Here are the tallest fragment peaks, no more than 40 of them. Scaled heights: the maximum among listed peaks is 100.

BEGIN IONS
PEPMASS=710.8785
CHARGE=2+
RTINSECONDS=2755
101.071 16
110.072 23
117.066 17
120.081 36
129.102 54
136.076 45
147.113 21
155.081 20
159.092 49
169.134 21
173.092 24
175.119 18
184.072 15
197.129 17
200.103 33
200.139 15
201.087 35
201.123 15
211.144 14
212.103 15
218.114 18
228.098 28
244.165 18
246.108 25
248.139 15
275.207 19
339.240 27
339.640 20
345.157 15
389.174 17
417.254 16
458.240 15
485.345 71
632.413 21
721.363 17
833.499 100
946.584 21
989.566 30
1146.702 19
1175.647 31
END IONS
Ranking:
- [Carbamidomethyl]-STWDEIFPLKK (60%)
Observed mass: 1419.742 Da
Peak identities: 117.066: a1 | 120.081: imm F | 129.102: y1-H2O | 147.113: y1 | 159.092: imm W | 218.114: a2 | 228.098: b2-H2O | 246.108: b2 | 275.207: y2 | 339.240: internal PLK | 485.345: y4 | 632.413: y5 | 989.566: y8 | 1175.647: y9

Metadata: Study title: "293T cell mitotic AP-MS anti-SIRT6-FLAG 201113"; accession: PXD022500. The sample was obtained from Homo sapiens. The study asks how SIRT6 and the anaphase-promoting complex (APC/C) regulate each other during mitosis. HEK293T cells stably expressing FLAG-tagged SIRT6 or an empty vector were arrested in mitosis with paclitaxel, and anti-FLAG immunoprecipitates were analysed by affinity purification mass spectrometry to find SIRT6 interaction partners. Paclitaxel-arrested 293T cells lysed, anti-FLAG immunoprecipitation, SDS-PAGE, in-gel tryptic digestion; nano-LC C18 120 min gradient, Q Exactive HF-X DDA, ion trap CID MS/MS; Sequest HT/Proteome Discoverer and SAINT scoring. The digest was prepared with trypsin. Fragmentation by HCD.